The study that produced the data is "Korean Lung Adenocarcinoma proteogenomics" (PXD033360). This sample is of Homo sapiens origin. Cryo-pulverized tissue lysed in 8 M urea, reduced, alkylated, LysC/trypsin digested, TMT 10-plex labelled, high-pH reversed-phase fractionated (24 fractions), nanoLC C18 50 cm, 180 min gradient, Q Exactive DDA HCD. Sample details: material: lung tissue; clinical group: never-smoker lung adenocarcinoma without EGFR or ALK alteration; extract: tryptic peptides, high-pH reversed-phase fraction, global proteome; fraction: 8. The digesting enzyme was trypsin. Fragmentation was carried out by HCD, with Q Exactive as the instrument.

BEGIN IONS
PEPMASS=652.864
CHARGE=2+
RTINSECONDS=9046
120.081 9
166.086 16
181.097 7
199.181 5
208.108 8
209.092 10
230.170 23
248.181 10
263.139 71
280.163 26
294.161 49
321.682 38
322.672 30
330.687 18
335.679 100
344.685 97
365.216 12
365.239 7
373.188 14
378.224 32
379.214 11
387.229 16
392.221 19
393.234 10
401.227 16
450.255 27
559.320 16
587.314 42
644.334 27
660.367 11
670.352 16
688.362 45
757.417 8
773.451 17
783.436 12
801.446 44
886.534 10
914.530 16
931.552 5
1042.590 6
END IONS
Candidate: (+229.16)-YGHTLIQPF
Assignment confidence: 99%
Other possibilities: none
Modified residues: a TMT 6/10/11-plex tag on the N-terminus
Monoisotopic mass: 1303.7128 Da
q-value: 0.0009
Source protein: Myeloperoxidase (MPO, P05164)
Location: 500-508
Species: Homo sapiens
Measured neutral mass: 1303.713 Da
Order taken from the database: none
Peak assignments:
m/z 335.679: b4-H2O++
m/z 344.685: b4++
m/z 263.139: y2
m/z 688.362: b4
m/z 801.446: b5
m/z 587.314: b3
m/z 450.255: b2
m/z 230.170: cleaved tag
m/z 392.221: b5-H2O++
m/z 773.451: a5
m/z 914.530: b6
m/z 401.227: b5++
m/z 670.352: b4-H2O
m/z 559.320: a3
m/z 166.086: y1
m/z 373.188: y3-H2O
m/z 783.436: b5-H2O
m/z 660.367: a4
m/z 886.534: a6
m/z 393.234: b1
m/z 120.081: imm. F
m/z 365.239: a1
m/z 1042.590: b7